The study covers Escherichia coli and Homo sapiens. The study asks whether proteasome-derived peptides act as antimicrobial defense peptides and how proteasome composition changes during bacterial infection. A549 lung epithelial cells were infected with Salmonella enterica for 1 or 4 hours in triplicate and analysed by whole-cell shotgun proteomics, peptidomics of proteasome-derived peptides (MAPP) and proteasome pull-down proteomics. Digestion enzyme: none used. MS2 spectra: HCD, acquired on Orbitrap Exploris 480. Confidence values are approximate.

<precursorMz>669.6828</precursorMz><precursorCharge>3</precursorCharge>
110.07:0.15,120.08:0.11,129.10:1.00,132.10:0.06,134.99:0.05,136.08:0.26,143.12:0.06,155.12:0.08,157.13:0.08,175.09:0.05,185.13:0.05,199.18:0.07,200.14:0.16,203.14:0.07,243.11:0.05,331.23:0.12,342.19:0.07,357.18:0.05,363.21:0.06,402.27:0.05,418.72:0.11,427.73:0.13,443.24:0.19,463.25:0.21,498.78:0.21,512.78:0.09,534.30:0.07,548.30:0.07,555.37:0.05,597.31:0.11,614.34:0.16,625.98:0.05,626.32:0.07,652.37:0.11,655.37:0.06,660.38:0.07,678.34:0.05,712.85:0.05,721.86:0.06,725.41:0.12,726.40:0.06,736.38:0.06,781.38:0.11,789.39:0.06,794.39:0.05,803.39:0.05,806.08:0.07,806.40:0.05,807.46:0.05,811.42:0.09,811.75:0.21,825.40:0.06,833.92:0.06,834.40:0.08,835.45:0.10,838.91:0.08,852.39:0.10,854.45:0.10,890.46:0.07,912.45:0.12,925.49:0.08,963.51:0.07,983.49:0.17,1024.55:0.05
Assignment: ANRTPGKEAVAMESYAKAL (99%)
Modified residues: none | Formula: C86H143N25O28S | Precursor mass error: +0.5 ppm | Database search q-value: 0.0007 | Measured neutral mass: 2006.027 Da | Residues whose order the peaks leave open: A1-R3, P5-G6, M12-E13
Ion assignments: 132.10 y1, 136.08 Y immonium, 185.13 y2-H2O, 200.14 int AK, 203.14 y2, 331.23 y3, 342.19 b3, 363.21 b7++, 402.27 y4, 418.72 b8-H2O++, 427.73 b8++, 443.24 b4, 463.25 b9++, 512.78 b10++, 548.30 b11++, 597.31 b6, 652.37 y6, 678.34 b13++, 712.85 b14-H2O++, 721.86 b14++, 725.41 b7, 794.39 b15-H2O++, 803.39 b15++, 838.91 b16++, 854.45 b8, 912.45 y8, 925.49 b9, 983.49 y9, 1024.55 b10